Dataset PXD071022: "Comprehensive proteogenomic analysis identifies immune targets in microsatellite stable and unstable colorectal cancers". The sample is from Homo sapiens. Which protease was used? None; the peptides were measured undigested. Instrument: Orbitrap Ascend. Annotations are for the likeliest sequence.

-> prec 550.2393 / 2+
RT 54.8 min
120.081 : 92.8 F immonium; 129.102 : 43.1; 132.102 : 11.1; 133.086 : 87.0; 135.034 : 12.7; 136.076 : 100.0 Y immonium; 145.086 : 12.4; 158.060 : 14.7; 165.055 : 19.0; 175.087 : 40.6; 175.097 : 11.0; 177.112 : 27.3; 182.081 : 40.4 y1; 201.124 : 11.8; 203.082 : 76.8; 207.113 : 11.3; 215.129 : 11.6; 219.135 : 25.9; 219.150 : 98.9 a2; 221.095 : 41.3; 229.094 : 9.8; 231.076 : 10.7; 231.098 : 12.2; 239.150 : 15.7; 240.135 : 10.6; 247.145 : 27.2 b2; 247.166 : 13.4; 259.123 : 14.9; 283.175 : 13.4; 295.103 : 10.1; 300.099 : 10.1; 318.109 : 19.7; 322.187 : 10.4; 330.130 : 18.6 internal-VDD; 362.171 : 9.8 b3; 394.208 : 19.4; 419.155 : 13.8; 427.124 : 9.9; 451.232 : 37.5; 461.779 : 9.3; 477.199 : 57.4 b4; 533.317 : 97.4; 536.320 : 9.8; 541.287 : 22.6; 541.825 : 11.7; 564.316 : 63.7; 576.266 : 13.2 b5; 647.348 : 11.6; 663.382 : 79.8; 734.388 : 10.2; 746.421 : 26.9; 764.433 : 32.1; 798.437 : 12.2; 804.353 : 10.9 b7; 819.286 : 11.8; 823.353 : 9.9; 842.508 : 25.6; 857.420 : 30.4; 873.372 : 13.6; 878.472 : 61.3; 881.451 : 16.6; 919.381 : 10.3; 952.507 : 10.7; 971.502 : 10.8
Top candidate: FVDDVNNNY
Conf.: confident, 99%
Precursor error: +2.0 ppm
Bond coverage: 6 of 8
Precursor neutral mass: 1098.464 Da
Order taken from the database: F1-V2